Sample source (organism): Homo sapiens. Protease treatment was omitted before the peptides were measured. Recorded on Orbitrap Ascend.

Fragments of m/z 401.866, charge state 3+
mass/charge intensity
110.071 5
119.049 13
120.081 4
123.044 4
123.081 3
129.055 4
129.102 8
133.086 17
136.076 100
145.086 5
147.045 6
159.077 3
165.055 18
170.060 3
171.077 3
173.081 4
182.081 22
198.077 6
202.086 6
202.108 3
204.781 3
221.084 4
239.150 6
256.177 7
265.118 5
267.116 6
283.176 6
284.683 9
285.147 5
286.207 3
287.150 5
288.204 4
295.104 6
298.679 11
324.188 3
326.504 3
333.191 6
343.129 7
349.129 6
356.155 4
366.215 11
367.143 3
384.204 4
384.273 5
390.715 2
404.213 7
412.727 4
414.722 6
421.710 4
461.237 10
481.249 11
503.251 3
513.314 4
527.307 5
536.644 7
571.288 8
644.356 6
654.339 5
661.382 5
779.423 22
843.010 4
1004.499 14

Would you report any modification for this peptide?
Nope.

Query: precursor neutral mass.
Neutral mass = 3 × (m/z − 1.00728) = 1202.576 Da.

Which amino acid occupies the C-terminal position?
Tyrosine, i.e. Y.

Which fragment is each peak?
120.081 → b2-NH3++
136.076 → immonium Y
182.081 → y1
239.150 → b2-NH3
256.177 → b2
265.118 → y2-H2O
384.273 → b3
404.213 → b6++
461.237 → b7++
503.251 → b8-NH3++
513.314 → b4
644.356 → b5
1004.499 → b8-H2O

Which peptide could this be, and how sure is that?
RVKEMYNTY
Chance of being right: 0.99
Other candidates: none in contention

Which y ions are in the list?
y1.

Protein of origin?
Protein phosphatase EYA2 (EYA2, O00167), residues 386 to 394.

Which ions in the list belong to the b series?
b2, b3, b4, b5, b6 and b7.